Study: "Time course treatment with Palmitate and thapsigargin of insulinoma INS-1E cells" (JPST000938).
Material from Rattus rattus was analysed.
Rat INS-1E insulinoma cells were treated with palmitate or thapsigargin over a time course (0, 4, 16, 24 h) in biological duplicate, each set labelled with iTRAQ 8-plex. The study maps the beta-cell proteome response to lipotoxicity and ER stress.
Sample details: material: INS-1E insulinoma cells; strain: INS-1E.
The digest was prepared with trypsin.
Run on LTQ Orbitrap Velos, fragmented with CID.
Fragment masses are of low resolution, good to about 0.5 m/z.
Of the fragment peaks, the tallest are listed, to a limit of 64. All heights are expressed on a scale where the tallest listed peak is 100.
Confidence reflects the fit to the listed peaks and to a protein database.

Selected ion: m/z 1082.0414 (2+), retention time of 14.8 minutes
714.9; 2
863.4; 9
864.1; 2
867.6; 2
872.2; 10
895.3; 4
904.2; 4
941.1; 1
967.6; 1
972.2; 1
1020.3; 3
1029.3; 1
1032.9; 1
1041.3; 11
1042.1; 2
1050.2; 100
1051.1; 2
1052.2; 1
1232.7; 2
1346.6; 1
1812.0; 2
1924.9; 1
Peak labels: 904.2 is y12++, 1232.7 is b8, 1346.6 is b9
Likeliest peptide: (+42.01)-AQDQGEK(+304.21)ENPM(+15.99)RELR (prob. 0.60)
Measured neutral mass: 2162.068 Da